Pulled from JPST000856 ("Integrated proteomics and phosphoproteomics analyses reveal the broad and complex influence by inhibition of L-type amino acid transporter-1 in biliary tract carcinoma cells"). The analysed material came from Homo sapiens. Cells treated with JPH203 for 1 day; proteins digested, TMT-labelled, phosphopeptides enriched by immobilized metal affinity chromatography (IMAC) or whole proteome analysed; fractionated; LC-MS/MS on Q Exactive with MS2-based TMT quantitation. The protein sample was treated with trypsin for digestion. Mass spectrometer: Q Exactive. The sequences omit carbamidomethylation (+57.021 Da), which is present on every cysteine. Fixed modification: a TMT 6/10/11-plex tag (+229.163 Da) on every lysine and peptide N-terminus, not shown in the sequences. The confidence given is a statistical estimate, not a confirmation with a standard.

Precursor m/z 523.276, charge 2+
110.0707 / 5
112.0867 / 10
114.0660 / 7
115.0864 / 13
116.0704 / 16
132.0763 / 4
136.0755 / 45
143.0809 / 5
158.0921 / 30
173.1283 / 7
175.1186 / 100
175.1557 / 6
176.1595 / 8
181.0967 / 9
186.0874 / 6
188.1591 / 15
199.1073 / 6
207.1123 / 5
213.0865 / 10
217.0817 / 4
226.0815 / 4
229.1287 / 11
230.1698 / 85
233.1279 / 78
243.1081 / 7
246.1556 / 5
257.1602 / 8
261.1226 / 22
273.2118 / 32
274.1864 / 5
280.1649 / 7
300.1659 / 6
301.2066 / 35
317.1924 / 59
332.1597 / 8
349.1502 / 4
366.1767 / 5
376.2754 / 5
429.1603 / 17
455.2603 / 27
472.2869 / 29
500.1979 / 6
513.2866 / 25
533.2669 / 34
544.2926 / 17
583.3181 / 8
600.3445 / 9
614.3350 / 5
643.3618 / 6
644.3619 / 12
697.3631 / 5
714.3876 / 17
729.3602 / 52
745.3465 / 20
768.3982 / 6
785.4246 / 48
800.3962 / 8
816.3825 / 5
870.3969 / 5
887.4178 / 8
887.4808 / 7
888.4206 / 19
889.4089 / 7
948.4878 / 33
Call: APN(+0.98)TDAAR (prob. 0.99)
Modifications: deamidation on N3
Bond coverage: 6 of 7
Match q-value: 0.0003
From protein: Zinc finger protein 185 (ZNF185, O15231)
Position in protein: 333-340
Species: Homo sapiens
Order not fixed by the main ion series: P2-N3
Ions assigned:
112.0867	imm. R-NH3
158.0921	y1-NH3
175.1186	y1
229.1287	y2-NH3
230.1698	intact tag
246.1556	y2
273.2118	a1
300.1659	y3-NH3
301.2066	b1
317.1924	y3
429.1603	int. PN(+0.98)TD
500.1979	int. PN(+0.98)TDA
513.2866	b3
533.2669	y5
614.3350	b4
729.3602	b5
745.3465	y7
800.3962	b6